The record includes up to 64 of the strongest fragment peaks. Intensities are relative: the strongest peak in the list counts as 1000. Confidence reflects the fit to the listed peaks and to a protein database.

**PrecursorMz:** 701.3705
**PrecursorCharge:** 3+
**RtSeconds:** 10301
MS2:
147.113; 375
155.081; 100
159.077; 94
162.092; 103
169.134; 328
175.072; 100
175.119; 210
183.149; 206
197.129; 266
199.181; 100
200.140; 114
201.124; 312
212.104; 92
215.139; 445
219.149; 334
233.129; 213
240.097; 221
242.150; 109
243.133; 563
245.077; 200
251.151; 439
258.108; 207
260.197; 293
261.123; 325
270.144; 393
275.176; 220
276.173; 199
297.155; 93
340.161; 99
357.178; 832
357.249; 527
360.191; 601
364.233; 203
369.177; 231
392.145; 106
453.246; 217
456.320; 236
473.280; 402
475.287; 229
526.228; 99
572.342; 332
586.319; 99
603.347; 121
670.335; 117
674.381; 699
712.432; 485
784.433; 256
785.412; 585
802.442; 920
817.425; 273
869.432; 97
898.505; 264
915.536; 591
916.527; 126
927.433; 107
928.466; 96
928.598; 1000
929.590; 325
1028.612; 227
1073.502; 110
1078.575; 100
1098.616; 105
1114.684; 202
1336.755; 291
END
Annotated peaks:
mz,ion
802.44,y7
357.18,internal-ELN
674.38,y6
915.54,y8
785.41,y7-NH3
243.13,b2
215.14,a2
147.11,y1
260.20,y2
898.51,y8-NH3
784.43,y7-H2O
475.29,y4
1028.61,y9
603.35,y5
1073.50,b9
927.43,b8-H2O
586.32,y5-NH3
Putative peptide: LELNSMQEQLIQAQNTLK as its M+1 isotope, 0.90
PTMs: none
Theoretical neutral mass: 2100.0885 Da
Matched intensity: 37%
From protein: Early endosome antigen 1 (EEA1, Q15075)
Location: 931-948
Organism: Homo sapiens
Observed mass: 2101.090 Da (M+1 peak)

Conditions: Species: Homo sapiens. The sample: material: colon mucosa biopsy; clinical group: rheumatoid arthritis, gastrointestinal healthy; method: label-free LC-MS/MS, Q Exactive Plus, positive DDA. Protease used: trypsin. The technique used to fragment the peptides was HCD.